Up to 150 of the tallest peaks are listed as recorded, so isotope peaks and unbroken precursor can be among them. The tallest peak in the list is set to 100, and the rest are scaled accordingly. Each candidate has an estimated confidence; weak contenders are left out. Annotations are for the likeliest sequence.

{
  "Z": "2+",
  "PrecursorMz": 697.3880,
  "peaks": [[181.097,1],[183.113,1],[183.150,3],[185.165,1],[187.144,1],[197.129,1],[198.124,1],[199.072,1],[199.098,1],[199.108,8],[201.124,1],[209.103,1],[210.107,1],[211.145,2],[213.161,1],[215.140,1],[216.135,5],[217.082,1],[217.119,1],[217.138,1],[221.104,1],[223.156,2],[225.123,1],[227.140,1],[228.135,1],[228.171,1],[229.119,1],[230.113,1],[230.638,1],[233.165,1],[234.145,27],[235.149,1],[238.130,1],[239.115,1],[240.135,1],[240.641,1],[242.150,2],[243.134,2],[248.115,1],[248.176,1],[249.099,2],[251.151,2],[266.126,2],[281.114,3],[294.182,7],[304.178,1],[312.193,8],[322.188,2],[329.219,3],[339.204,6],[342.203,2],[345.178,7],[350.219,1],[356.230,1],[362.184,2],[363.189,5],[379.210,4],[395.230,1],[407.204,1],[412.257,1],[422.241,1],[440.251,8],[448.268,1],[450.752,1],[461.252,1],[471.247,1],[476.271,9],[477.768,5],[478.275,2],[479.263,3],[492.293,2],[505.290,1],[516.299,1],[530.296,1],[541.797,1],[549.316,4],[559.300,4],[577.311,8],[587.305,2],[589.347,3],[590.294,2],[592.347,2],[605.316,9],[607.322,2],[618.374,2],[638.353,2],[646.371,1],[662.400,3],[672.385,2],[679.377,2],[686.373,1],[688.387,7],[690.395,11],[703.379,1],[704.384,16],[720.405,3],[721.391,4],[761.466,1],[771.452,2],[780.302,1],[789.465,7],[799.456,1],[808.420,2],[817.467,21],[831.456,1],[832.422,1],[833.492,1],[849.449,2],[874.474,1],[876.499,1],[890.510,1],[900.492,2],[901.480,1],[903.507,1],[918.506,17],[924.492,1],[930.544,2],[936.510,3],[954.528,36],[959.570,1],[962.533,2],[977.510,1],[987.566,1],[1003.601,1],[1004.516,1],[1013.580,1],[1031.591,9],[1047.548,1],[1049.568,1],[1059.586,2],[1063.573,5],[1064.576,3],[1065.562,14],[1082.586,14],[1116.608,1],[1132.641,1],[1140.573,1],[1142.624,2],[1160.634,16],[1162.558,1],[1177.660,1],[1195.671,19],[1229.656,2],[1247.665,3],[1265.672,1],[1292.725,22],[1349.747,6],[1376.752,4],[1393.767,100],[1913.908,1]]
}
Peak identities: 234.145 y2 +SK | 363.189 y3 +E | 476.271 y4 +L | 605.316 y5 +E | 704.384 y6 +V | 817.467 y7 +I | 954.528 y8 +H | 477.768 y8++ | 1082.586 y9 +Q | 541.797 y9++ | 1195.671 y10 +L | 1292.725 y11 +P | 199.108 b2 +TP | 312.193 b3 +L | 440.251 b4 +Q | 577.311 b5 +H | 690.395 b6 +I | 789.465 b7 +V | 918.506 b8 +E | 1031.591 b9 +L | 516.299 b9++ | 1160.634 b10 +E | 1247.665 b11 +S | 216.135 y2-H2O | 217.119 y2-NH3 | 345.178 y3-H2O | 587.305 y5-H2O | 686.373 y6-H2O | 799.456 y7-H2O | 936.510 y8-H2O | 1065.562 y9-NH3 | 1177.660 y10-H2O | 638.353 y11-NH3++ | 181.097 b2-H2O | 294.182 b3-H2O | 422.241 b4-H2O | 559.300 b5-H2O | 672.385 b6-H2O | 771.452 b7-H2O | 900.492 b8-H2O | 901.480 b8-NH3 | 450.752 b8-H2O++ | 1013.580 b9-H2O | 1142.624 b10-H2O | 1229.656 b11-H2O | 412.257 a4 | 549.316 a5 | 662.400 a6 | 761.466 a7 | 890.510 a8 | 1003.601 a9 | 1132.641 a10 | 688.387 prec-H2O++ | 1393.767 prec | 183.150 internal PL-CO | 185.165 internal IV-CO | 199.072 internal ES-H2O | 201.124 internal VE-CO | 211.145 internal PL | 213.161 internal IV | 215.140 internal EL-CO | 217.082 internal ES | 223.156 internal HI-CO | 225.123 internal EL-H2O | 229.119 internal VE | 238.130 internal QH-CO | 242.150 internal LQ | 243.134 internal EL | 251.151 internal HI | 266.126 internal QH | 339.204 internal PLQ | 342.203 internal IVE | 350.219 internal HIV | 379.210 internal LQH | 471.247 internal VELE | 478.275 internal QHIV | 479.263 internal HIVE | 492.293 internal LQHI | 589.347 internal PLQHI | 217.138 y2-H2O isotope | 235.149 y2 isotope
Peptide matches:
1) TPLQHIVELESK: 99%
Modifications: none | Elemental formula: C62H104N16O20 | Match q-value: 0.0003 | Measured neutral mass: 1392.761 Da | Peptide ends: one end was not made by the enzyme | Residues the ladder does not order: none

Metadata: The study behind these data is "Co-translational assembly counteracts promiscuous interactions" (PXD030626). The sample was sourced from Saccharomyces cerevisiae. Conditions of this sample: material: affinity pull-down eluate. The digest was prepared with trypsin. The instrument used was Orbitrap Fusion Lumos. Note that fragments of known charge are reported as if singly charged.